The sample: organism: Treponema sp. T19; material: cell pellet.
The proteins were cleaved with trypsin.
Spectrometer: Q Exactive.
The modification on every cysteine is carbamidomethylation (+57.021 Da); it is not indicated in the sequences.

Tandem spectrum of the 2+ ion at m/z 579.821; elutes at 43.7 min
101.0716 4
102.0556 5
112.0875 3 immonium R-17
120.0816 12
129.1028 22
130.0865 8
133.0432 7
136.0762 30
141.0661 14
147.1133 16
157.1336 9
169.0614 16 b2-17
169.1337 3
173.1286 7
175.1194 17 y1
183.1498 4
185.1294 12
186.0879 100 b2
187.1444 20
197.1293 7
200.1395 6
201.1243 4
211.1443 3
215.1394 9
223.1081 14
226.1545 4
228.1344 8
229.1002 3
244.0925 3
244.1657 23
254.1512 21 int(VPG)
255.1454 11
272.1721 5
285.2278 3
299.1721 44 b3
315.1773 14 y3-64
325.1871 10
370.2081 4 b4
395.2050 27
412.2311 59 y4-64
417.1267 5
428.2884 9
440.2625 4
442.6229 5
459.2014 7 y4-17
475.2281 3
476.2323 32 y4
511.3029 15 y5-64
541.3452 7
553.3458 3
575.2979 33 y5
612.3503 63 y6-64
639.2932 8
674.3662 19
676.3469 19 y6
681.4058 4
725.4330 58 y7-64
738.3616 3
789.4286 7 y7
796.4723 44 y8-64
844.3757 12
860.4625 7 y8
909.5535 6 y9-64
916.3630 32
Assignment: ANLALTVPGM[+15.9949]R, 0.99
PTMs: oxidation on M10 | Calculated mass: 1157.6227 Da | Explained intensity: 57% | Cleavages seen: 7 of 10 | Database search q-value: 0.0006 | Source protein: 4Fe-4S ferredoxin-type domain-containing protein (HMPREF9195_02062, A0AA87TFS3) | Order taken from the database: A1-N2, P8-M10